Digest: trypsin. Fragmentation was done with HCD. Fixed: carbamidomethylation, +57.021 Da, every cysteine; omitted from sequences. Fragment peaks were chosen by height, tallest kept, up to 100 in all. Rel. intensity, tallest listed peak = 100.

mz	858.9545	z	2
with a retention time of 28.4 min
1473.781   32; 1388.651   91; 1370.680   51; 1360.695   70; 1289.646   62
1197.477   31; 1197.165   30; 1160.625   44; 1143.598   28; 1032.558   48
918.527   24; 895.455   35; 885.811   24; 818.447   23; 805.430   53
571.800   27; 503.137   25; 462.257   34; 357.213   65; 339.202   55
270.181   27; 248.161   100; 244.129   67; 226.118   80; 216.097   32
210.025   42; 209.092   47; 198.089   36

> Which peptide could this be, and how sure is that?
DKLAEQNLETLDVTK
Confidence in the match: 99%

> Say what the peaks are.
226.118 = b2-H2O; 244.129 = b2; 248.161 = y2; 339.202 = b3-H2O; 357.213 = b3; 462.257 = y4; 805.430 = y7; 895.455 = b8-NH3; 1032.558 = y9; 1143.598 = y10-NH3; 1160.625 = y10; 1360.695 = y12; 1370.680 = b12; 1473.781 = y13